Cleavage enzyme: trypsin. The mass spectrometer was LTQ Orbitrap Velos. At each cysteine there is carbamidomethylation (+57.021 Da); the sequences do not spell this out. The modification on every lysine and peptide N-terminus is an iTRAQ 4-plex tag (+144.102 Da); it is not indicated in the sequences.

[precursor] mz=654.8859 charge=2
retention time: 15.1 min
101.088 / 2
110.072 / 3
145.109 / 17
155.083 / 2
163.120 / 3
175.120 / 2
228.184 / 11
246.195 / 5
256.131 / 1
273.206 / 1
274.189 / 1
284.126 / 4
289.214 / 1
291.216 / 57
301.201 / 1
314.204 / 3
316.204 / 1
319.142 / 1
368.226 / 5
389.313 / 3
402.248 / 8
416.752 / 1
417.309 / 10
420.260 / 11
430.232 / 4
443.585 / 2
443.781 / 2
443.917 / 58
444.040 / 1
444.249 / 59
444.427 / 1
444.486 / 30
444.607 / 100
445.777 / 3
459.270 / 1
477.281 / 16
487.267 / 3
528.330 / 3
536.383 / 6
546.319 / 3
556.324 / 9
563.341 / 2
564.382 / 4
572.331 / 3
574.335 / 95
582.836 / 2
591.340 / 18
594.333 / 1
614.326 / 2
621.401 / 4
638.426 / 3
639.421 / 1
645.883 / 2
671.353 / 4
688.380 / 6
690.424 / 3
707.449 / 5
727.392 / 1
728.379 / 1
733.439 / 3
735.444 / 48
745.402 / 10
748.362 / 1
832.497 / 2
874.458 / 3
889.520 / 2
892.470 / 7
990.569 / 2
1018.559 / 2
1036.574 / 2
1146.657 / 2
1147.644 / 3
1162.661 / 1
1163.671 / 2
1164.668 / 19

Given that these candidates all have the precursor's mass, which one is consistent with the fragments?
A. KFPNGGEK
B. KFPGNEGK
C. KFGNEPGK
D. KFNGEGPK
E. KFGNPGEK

Selected: E, KFGNPGEK.

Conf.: 0.99
Peak annotations: 574.335 (y4), 291.216 (y1), 735.444 (b4), 145.109 (whole tag), 477.281 (y3), 420.260 (y2), 745.402 (y6), 417.309 (b1), 556.324 (y4-H2O), 402.248 (y2-H2O), 892.470 (y7), 536.383 (a2), 688.380 (y5), 368.226 (b4++), 707.449 (a4), 284.126 (internal PGE), 621.401 (b3), 671.353 (y5-NH3), 564.382 (b2), 874.458 (y7-H2O), 389.313 (a1), 832.497 (b5), 155.083 (internal PG), 645.883 (precursor-H2O++), 889.520 (b6), 1018.559 (b7), 990.569 (a7), 273.206 (y1-H2O), 728.379 (y6-NH3), 459.270 (y3-H2O), 416.752 (b5++), 274.189 (y1-NH3), 319.142 (internal FGN), 727.392 (y6-H2O)